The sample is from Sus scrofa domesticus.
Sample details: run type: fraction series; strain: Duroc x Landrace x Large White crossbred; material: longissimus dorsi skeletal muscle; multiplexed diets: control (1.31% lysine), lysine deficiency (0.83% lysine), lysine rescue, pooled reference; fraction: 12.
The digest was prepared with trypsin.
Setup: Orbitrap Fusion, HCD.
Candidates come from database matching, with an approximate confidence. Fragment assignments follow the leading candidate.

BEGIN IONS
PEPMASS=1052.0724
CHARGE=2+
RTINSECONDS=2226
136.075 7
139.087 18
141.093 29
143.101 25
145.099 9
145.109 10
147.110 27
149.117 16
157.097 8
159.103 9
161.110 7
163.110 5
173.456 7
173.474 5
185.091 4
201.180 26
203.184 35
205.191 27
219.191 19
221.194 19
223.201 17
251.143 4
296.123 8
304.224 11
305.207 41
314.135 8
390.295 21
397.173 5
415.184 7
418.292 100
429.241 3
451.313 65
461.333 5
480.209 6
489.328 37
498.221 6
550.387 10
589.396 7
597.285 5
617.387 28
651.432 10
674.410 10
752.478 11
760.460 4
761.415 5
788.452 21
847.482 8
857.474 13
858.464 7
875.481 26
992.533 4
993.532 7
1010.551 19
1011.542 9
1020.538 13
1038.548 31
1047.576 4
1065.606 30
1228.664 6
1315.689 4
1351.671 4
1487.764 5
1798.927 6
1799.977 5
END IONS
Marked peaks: 451.313 y1 +K[iTRAQ8plex], 550.387 y2 +V, 651.432 y3 +T, 752.478 y4 +T, 1065.606 y7 +PSE, 1228.664 y8 +Y, 1315.689 y9 +S, 418.292 b1 +[iTRAQ8plex]-I, 489.328 b2 +A, 617.387 b3 +Q, 674.410 b4 +G, 788.452 b5 +N, 875.481 b6 +S, 1038.548 b7 +Y, 1351.671 b10 +PSE, 1047.576 y7-18, 857.474 b6-18, 858.464 b6-17, 1020.538 b7-18, 390.295 a1, 461.333 a2, 589.396 a3, 760.460 a5, 1010.551 a7, 157.097 int PS-28, 185.091 int PS, 296.123 int PSE-18, 314.135 int PSE, 136.075 immonium Y
Best match: [iTRAQ8plex]-IAQGNSYPSETTVK[iTRAQ8plex]
Assignment confidence: confident
PTMs: an iTRAQ 8-plex tag on the N-terminus and an iTRAQ 8-plex tag on K14
Backbone bonds with an ion: 11 of 13
Observed mass: 2102.130 Da
Termini: one end was not made by the enzyme